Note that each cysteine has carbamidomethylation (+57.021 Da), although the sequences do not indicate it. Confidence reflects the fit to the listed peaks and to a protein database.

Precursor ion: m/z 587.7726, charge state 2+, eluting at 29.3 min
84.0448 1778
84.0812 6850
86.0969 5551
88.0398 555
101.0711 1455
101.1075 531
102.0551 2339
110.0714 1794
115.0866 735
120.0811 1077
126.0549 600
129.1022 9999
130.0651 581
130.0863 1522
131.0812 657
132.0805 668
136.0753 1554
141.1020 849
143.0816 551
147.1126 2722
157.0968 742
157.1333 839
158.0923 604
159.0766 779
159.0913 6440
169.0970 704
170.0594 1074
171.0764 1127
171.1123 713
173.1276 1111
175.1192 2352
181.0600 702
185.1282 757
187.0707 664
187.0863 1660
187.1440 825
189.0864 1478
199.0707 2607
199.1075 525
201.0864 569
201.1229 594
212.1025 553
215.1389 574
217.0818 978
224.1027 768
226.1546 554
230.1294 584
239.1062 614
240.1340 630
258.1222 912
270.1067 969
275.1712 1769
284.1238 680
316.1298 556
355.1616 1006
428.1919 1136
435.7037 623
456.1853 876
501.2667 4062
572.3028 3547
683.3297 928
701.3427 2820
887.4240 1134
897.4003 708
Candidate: ESAWEAPEGAK (high, 99%)
Modifications: none
Mass error: +0.4 ppm
Explained intensity: 58%
Protein match: WW domain-containing protein (PANT1444_LOCUS6066, A0A7S0HCT2)
Taxon: Phaeocystis antarctica
Precursor neutral mass: 1173.531 Da
Stretches of unproven order: E1-S2, P7-E8, G9-A10
Assigned peaks: 84.0448 imm(E-H2O) | 84.0812 imm(K-NH3) | 101.1075 imm(K) | 102.0551 a1 | 129.1022 y1-H2O | 130.0863 y1-NH3 | 147.1126 y1 | 159.0913 imm(W) | 189.0864 a2 | 199.0707 b2-H2O | 201.1229 y2-NH3 | 217.0818 b2 | 270.1067 b3-H2O | 275.1712 y3 | 284.1238 internal PEG | 355.1616 internal APEG | 435.7037 y8-NH3 2+ | 456.1853 b4-H2O | 501.2667 y5 | 572.3028 y6 | 683.3297 y7-H2O | 701.3427 y7 | 887.4240 y8

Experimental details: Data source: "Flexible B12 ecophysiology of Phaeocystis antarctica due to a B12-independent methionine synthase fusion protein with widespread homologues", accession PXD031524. This one is from Phaeocystis antarctica. The protein sample was treated with trypsin for digestion. Acquisition instrument: Q Exactive.